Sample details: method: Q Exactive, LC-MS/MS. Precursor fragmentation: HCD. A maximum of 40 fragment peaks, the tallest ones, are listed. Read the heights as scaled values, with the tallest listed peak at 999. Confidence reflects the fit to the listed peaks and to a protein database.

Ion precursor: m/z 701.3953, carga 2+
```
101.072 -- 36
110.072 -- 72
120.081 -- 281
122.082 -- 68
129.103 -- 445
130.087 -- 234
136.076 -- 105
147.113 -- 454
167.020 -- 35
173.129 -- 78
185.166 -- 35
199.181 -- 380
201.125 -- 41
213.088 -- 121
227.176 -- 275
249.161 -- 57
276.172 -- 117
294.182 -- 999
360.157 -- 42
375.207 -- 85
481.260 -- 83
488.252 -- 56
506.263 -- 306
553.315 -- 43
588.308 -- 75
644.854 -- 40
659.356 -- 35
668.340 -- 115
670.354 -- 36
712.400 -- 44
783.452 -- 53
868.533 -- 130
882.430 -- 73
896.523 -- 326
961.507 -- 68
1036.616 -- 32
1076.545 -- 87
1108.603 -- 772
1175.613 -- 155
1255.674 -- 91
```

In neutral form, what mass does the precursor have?
From (m/z − 1.00728) × 2 we get 1400.776 Da.

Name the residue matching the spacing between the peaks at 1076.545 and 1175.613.
Subtraction gives 99.068, which matches the residue mass of valine (V) (99.068).

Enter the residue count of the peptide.
The peptide is 12 residues long.

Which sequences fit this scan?
LLVDDRALPDFK [very high, 98%]

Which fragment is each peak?
- imm. F, 120.081
- y1-H2O+, 129.103
- y1-NH3+, 130.087
- y1+, 147.113
- a2+, 199.181
- internal PD, 213.088
- b2+, 227.176
- y2-H2O+, 276.172
- y2+, 294.182
- internal PDF, 360.157
- y8++, 481.260
- y4-H2O+, 488.252
- y4+, 506.263
- y10++, 588.308
- y11++, 644.854
- b6+, 712.400
- a8+, 868.533
- b8+, 896.523
- y8+, 961.507
- y9+, 1076.545
- b10+, 1108.603
- y10+, 1175.613
- b11+, 1255.674

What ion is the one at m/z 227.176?
That peak, m/z 227.176, is b2+: the first 2 residues (LL), charge 1+.

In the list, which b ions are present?
b2, b6, b8, b10 and b11.

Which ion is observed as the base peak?
The ion y2+ gives the peak at m/z 294.182; it corresponds to the last 2 residues (FK), charge 1+.

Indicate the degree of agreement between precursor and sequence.
The deviation from the calculated m/z of 701.3905 is +6.9 ppm.